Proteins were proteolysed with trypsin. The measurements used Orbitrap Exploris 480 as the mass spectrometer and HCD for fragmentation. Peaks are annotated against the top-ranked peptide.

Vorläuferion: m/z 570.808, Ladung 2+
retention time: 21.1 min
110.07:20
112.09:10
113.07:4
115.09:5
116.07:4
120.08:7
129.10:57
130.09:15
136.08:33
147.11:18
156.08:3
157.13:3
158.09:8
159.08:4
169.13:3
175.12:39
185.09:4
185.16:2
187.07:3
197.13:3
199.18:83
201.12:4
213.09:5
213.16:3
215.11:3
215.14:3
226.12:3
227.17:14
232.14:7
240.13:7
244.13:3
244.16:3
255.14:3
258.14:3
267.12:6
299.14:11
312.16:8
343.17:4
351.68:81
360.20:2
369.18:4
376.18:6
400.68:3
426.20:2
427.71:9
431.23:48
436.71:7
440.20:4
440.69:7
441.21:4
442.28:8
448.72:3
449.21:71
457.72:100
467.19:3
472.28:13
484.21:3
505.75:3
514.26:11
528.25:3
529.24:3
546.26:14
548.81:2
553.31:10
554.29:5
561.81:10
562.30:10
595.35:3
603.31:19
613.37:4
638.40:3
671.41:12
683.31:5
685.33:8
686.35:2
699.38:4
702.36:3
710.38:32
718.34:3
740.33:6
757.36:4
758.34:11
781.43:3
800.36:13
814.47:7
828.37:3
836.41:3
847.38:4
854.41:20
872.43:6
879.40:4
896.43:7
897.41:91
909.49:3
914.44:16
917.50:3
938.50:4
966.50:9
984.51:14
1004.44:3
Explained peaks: y1+ +R at 175.12, y2+ +G at 232.14, y3+ +Q at 360.20, y4+ +A at 431.23, y5+ +D at 546.26, y6+ +R at 702.36, y6++ at 351.68, y8+ +PD at 914.44, y8++ at 457.72, y9++ +I at 514.26, b2+ +LI at 227.17, b5+ +PDR at 595.35, b6+ +D at 710.38, b8+ +AQ at 909.49, b9+ +G at 966.50, y1-NH3+ at 158.09, y2-NH3+ at 215.11, y3-NH3+ at 343.17, y5-H2O+ at 528.25, y5-NH3+ at 529.24, y6-NH3+ at 685.33, y7-NH3+ at 800.36, y7-NH3++ at 400.68, y8-H2O+ at 896.43, y8-NH3+ at 897.41, y8-H2O++ at 448.72, y8-NH3++ at 449.21, y9-NH3++ at 505.75, a2+ at 199.18, a9+ at 938.50, precursor-H2O++ at 561.81, precursor-NH3++ at 562.30, internal DA-CO at 159.08, internal PD-CO at 185.09, internal DA at 187.07, internal PD at 213.09, internal PDR at 369.18, internal PDRD at 484.21, internal PDRDAQ at 683.31, imm. R-NH3 at 112.09
Rank 1: LIPDRDAQGR
Reliability: firm, 99%
Chemical formula: C47H81N17O16
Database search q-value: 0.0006
Precursor neutral mass: 1139.601 Da